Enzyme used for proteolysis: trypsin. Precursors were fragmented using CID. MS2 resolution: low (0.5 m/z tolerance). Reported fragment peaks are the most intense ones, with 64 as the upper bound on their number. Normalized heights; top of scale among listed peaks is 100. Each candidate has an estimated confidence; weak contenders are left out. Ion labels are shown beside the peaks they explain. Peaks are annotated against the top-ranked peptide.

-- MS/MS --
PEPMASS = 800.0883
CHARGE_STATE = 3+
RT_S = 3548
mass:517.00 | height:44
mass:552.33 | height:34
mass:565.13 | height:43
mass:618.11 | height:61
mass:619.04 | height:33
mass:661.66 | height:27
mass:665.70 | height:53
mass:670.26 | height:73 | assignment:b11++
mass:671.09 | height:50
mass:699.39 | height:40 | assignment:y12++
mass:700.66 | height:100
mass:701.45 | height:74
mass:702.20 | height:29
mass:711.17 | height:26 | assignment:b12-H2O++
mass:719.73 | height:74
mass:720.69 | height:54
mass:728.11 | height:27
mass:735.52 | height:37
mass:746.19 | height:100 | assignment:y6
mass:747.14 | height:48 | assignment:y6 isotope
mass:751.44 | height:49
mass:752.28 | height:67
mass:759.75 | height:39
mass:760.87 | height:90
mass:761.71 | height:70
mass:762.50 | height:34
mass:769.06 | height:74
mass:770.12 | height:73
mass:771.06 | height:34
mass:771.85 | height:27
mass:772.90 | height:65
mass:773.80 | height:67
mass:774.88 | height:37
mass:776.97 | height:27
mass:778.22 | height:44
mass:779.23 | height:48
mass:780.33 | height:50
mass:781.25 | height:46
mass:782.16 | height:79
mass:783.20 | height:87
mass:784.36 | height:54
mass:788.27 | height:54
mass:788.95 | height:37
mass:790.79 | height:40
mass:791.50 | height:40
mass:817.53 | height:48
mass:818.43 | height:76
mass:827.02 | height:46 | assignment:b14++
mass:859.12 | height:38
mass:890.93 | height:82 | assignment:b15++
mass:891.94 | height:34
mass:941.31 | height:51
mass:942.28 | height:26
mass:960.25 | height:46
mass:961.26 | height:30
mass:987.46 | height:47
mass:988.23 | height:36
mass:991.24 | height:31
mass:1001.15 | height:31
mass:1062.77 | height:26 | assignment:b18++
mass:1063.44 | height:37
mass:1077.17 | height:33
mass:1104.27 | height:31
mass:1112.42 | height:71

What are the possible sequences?
M(ox)PLLTHYEPIQVTLQTDQVR 99%

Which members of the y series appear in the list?
y6 and y12.

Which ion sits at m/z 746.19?
The signal at m/z 746.19 corresponds to y6, namely the last 6 residues (QTDQVR), charge 1+.

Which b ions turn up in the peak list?
b11, b14, b15 and b18.